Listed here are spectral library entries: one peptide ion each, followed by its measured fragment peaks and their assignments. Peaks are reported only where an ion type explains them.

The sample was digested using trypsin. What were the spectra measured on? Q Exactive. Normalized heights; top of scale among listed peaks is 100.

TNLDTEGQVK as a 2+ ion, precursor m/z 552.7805
889.464 (31) <y8>
776.378 (58) <y7>
758.373 (6) <y7-H2O>
661.351 (48) <y6>
560.306 (13) <y5>
431.261 (41) <y4>
427.183 (5) <b4-NH3>
416.176 (11) <TEGQ internal>
403.145 (4) <DTEG internal>
357.215 (4) <y3-NH3>
315.131 (4) <EGQ internal>
312.155 (4) <b3-NH3>
297.119 (7) <EGQ-H2O internal>
246.181 (19) <y2>
231.097 (13) <TE internal>
229.118 (5) <LD internal>
228.136 (4) <NL internal>
216.098 (100) <b2>
201.123 (6) <LD-CO internal>
200.140 (12) <NL-CO internal>
199.071 (14) <b2-NH3>
198.087 (4) <b2-H2O>
188.103 (15) <a2>
186.087 (6) <GQ internal>
147.113 (15) <y1>
130.086 (4) <y1-NH3>
129.102 (18) <y1-H2O>
Reliability: 0.99